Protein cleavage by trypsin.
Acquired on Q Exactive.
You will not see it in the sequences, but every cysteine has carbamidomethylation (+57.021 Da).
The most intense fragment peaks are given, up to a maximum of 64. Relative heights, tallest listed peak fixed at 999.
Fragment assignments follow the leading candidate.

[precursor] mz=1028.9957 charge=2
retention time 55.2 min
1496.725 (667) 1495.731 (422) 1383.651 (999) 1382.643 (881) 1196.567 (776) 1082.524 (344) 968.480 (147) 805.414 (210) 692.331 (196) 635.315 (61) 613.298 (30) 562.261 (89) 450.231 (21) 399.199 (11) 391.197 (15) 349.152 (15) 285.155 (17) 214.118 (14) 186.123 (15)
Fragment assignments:
y4 450.231
y6 635.315
y7 692.331
y8 805.414
y9 968.480
y10 1082.524
y11 1196.567
y12 1382.643
y13 1495.731
b2 214.118
b3 285.155
b4 399.199
b5 562.261
a2 186.123
internal-ANY 349.152
internal-NYL 391.197
y12+i 1383.651
y13+i 1496.725
Likeliest peptide: NVANYLWNNYLGGQSTSR
Probability: 99%
Elemental formula: C90H133N27O29
Monoisotopic mass: 2055.9763 Da
Residues whose order the peaks leave open: N1-V2, G13-Q14, S15-R18